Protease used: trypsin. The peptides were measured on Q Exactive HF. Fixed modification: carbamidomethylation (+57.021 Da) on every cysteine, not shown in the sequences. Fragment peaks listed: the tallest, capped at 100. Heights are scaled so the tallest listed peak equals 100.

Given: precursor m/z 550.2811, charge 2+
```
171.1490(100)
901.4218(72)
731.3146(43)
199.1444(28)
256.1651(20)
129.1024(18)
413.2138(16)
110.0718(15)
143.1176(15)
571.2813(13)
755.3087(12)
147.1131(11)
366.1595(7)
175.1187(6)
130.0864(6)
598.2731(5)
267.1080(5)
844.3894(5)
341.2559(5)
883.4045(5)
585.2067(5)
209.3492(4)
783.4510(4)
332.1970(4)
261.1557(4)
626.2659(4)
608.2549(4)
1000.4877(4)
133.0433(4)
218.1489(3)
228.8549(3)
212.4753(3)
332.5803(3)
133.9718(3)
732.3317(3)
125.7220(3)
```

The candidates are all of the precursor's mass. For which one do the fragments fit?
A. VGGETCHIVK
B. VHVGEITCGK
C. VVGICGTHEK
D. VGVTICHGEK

(C)
Match counts for b and y ions: 2 for A, 2 for B, 10 for C and 4 for D.

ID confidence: firm, 99%
Interpreted peaks:
* 110.0718 = immonium H
* 129.1024 = y1-H2O
* 130.0864 = y1-NH3
* 133.0433 = immonium C(cam)
* 147.1131 = y1
* 171.1490 = a2
* 199.1444 = b2
* 256.1651 = b3
* 267.1080 = int HE
* 366.1595 = y6++
* 413.2138 = y3
* 571.2813 = y5
* 731.3146 = y6
* 844.3894 = y7
* 883.4045 = y8-H2O
* 901.4218 = y8
* 1000.4877 = y9